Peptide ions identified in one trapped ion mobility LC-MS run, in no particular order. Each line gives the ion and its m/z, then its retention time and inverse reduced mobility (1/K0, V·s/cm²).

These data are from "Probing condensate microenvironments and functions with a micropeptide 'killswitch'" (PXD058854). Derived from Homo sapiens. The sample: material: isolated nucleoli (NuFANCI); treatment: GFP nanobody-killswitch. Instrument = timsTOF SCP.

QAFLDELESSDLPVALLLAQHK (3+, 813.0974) RT 61.9 min; 1/K0 = 1.075
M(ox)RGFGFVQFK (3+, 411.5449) RT 35.6 min; 1/K0 = 0.672
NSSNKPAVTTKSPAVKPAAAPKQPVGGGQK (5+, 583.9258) RT 14.6 min; 1/K0 = 0.904
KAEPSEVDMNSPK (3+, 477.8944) RT 14.3 min; 1/K0 = 0.782
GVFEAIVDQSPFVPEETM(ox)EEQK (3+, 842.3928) RT 51.0 min; 1/K0 = 0.954
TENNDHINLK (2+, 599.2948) RT 14.0 min; 1/K0 = 0.871
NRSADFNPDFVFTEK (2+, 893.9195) RT 39.1 min; 1/K0 = 1.074
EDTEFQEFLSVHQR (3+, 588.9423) RT 39.2 min; 1/K0 = 0.853
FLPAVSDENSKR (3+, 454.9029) RT 21.0 min; 1/K0 = 0.774
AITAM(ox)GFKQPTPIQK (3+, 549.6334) RT 25.5 min; 1/K0 = 0.829
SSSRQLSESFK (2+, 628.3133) RT 15.5 min; 1/K0 = 0.894
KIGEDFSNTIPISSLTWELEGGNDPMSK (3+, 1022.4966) RT 55.0 min; 1/K0 = 1.036
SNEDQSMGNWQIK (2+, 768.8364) RT 29.2 min; 1/K0 = 0.985
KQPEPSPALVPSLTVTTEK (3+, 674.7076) RT 37.3 min; 1/K0 = 0.837
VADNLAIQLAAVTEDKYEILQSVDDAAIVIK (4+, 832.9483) RT 62.4 min; 1/K0 = 1.077
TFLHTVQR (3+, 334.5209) RT 18.1 min; 1/K0 = 0.694
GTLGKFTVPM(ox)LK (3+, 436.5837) RT 36.7 min; 1/K0 = 0.744
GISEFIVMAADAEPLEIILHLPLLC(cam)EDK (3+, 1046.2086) RT 64.9 min; 1/K0 = 1.094
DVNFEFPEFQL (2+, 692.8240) RT 62.4 min; 1/K0 = 0.939
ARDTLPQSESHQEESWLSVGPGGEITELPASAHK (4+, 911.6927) RT 39.6 min; 1/K0 = 1.041
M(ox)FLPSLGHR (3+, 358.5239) RT 29.4 min; 1/K0 = 0.657
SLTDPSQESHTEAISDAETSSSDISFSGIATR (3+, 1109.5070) RT 39.1 min; 1/K0 = 1.104
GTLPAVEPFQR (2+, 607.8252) RT 35.3 min; 1/K0 = 0.897
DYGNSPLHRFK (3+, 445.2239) RT 19.6 min; 1/K0 = 0.694
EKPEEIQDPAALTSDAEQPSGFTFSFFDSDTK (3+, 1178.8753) RT 52.7 min; 1/K0 = 1.110
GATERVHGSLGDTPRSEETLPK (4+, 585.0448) RT 18.8 min; 1/K0 = 0.877
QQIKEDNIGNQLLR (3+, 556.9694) RT 28.7 min; 1/K0 = 0.825
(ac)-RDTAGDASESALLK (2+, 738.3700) RT 31.1 min; 1/K0 = 1.033
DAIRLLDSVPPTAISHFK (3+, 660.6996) RT 45.4 min; 1/K0 = 0.939